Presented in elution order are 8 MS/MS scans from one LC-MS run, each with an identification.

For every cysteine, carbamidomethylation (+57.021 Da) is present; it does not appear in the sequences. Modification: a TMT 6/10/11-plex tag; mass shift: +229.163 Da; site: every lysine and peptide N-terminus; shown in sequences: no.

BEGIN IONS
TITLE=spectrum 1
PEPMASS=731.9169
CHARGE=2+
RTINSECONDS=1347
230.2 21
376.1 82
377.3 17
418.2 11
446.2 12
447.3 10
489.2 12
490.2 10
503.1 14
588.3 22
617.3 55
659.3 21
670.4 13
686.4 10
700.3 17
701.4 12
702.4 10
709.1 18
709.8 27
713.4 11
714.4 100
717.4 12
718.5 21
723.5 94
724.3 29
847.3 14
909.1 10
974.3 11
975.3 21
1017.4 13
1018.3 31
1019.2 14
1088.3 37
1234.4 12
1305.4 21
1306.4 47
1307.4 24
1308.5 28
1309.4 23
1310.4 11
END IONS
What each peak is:
y1 376.1
y1 iso1 377.3
a2 418.2
b2 446.2
y2 489.2
b3 503.1
y3 617.3
b5-H2O 700.3
b7 974.3
y7 1017.4
Top hit: SEGTNQQIK (high)
Monoisotopic mass: 1461.8193 Da; Precursor mass error: -0.0 ppm; Explained intensity: 25%

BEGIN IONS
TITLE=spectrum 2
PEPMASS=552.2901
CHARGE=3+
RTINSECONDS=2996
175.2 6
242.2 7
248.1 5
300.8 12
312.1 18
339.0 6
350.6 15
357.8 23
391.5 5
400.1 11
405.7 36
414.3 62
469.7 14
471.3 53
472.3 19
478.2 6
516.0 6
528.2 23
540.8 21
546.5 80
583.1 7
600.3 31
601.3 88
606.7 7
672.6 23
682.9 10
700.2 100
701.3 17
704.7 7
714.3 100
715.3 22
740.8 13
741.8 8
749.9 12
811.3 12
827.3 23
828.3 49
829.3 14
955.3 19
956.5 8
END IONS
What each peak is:
y1 175.2
b3(2+) or y4(2+) 300.8
y2 312.1
y5(2+) 350.6
b5(2+) 414.3
y7(2+) or b2 471.3
b6(2+) 478.2
y8(2+) or b7(2+) 528.2
precursor-H2O(3+) 546.5
b3 600.3
y4 601.3
b9(2+) 672.6
y5 700.2
y5 iso1 701.3
b4 714.3
b4 iso1 715.3
b10(2+) 740.8
y6-NH3 811.3
b5 827.3
y6 828.3
y6 iso1 829.3
b6 955.3
b6 iso1 956.5
Top hit: QLENLQVECHR (high)
Monoisotopic mass: 1653.8460 Da; Precursor mass error: +1.5 ppm; Explained intensity: 80%

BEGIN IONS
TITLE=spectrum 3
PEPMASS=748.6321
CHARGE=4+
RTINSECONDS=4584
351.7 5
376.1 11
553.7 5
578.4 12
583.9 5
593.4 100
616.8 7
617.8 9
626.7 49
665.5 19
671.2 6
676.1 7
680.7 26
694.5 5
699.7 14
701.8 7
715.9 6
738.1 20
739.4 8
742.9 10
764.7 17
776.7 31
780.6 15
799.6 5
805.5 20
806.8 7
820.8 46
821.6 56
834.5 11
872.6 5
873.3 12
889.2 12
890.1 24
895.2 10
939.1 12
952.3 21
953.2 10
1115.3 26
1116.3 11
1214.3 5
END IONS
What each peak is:
y1 376.1
y3 578.4
b16(3+) 593.4
b17(3+) 626.7
y4 665.5
y10(2+) 676.1
b18(3+) 680.7
y18(3+) 701.8
b20(3+) 738.1
b14(2+) 764.7
b21(3+) 776.7
b22(3+) 805.5
b15(2+) 820.8
b23(3+) 834.5
b7 889.2
y6 895.2
b17(2+) 939.1
y7 952.3
y7 iso1 953.2
y8 1115.3
y8 iso1 1116.3
y9 1214.3
Top hit: TSPTSGEGTRPGGIIHVYGDDSSDK (high)
Monoisotopic mass: 2990.4987 Da; Precursor mass error: +0.2 ppm; Explained intensity: 70%

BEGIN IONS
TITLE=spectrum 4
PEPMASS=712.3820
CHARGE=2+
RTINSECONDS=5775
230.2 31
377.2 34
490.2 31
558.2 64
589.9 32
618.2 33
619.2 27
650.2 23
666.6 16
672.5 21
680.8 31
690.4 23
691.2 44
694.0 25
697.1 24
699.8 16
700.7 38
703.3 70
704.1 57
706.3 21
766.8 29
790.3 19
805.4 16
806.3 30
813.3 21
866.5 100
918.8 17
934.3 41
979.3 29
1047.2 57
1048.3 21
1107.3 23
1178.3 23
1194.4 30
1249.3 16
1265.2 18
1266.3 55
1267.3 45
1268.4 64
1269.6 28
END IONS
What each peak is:
b1 377.2
b2 490.2
y5 558.2
b3 650.2
precursor-H2O(2+) 703.3
b5 866.5
y8 934.3
b6 979.3
y9 1047.2
y9 iso1 1048.3
b7 1107.3
b8 1178.3
b9 1249.3
Top hit: FLCSELQAAR (high)
Monoisotopic mass: 1422.7492 Da; Precursor mass error: +0.2 ppm; Explained intensity: 40%

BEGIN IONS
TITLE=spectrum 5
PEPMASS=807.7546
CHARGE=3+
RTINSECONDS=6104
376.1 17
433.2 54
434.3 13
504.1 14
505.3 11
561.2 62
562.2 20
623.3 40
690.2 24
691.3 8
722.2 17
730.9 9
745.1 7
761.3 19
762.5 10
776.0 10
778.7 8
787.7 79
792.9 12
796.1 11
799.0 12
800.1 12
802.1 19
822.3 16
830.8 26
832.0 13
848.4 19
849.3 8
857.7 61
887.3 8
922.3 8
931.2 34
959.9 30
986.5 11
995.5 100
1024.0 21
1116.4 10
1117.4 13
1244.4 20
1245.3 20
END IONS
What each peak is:
y1 376.1
y2 433.2
y2 iso1 434.3
y3 504.1
y4 561.2
y4 iso1 562.2
b12(2+) 623.3
y5 690.2
y5 iso1 691.3
b14(2+) 730.9
y6 761.3
b15(2+) 787.7
b16(2+) 830.8
y7 848.4
y7 iso1 849.3
b17-H2O(2+) 857.7
b7 887.3
b18(2+) 931.2
b19(2+) 959.9
b20(2+) or y20-H2O(2+) 995.5
b21(2+) 1024.0
b10 1116.4
b12 1244.4
Top hit: SPADSLSSAAGASELSAEGAGK (high)
Monoisotopic mass: 2420.2437 Da; Precursor mass error: -0.7 ppm; Explained intensity: 77%

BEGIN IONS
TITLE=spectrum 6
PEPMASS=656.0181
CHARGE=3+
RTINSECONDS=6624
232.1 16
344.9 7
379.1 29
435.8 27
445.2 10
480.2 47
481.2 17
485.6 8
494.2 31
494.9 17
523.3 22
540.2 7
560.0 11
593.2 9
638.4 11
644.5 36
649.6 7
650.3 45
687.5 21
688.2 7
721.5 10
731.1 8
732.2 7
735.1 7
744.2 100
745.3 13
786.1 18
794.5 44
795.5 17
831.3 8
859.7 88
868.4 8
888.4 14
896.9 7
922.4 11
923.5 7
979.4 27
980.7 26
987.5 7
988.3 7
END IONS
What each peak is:
y2 232.1
y3 379.1
y4 480.2
y4 iso1 481.2
b8(2+) 494.2
y10(2+) 540.2
y5 593.2
precursor-H2O(3+) 650.3
b12(2+) 687.5
b13(2+) 744.2
b14(2+) 794.5
b6 831.3
b15(2+) 868.4
b7 888.4
b16(2+) 896.9
y8 922.4
y8 iso1 923.5
y9 979.4
b8 987.5
Top hit: MAQVATGVGSNQITFGR (high)
Monoisotopic mass: 1965.0305 Da; Precursor mass error: +1.0 ppm; Explained intensity: 56%

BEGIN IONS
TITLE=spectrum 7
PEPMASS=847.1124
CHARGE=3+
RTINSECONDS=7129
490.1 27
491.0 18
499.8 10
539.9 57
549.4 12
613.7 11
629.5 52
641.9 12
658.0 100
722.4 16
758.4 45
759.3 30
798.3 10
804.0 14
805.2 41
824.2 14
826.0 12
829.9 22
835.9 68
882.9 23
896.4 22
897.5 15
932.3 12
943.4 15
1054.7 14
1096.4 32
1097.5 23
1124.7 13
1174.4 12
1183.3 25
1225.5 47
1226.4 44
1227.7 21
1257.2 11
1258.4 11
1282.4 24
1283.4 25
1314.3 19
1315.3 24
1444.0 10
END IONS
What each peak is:
y12(2+) 629.5
b10(2+) 641.9
y13(2+) 658.0
y14(2+) 722.4
y7 758.4
b6 896.4
b6 iso1 897.5
y9 932.3
b18(2+) 1054.7
b8 1096.4
b8 iso1 1097.5
b20-H2O(2+) 1124.7
b21(2+) 1183.3
b9 1225.5
b9 iso1 1226.4
b10 1282.4
Top hit: VPEIEVTVEGPNNSSPQTSAVR (fairly high)
Monoisotopic mass: 2538.3129 Da; Precursor mass error: +1.0 ppm; Explained intensity: 49%

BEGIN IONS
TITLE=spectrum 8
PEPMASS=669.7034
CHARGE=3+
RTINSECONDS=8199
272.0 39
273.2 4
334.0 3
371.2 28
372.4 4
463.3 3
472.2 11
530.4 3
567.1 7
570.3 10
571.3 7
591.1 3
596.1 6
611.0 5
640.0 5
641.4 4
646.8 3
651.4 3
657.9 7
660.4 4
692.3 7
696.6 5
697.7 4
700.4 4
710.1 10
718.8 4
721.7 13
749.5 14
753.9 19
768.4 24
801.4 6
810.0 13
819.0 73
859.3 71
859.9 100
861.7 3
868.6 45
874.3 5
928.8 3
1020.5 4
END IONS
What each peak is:
y2 272.0
y3 371.2
y3 iso1 372.4
y4 472.2
b10(2+) 611.0
b4 692.3
y6 700.4
b12-H2O(2+) 710.1
b12(2+) 718.8
b13(2+) 768.4
b14-H2O(2+) 810.0
b14(2+) 819.0
b15-H2O(2+) 859.9
b15(2+) 868.6
y8 874.3
b8 1020.5
Top hit: ITFTPSSGISSEVTVPR (fairly high)
Monoisotopic mass: 2006.0887 Da; Precursor mass error: -0.2 ppm; Explained intensity: 64%

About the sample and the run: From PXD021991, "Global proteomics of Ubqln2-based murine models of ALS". Organisms in this study: Homo sapiens and Mus musculus. Sample conditions: material: hippocampus; tmt channels: Ubqln2 knockout and wild type littermates mixed; method: TMT10-plex SPS-MS3, Orbitrap Fusion; fraction: 12. Enzyme: trypsin. Precursor fragmentation: CID. MS2 resolution: low (0.5 m/z tolerance).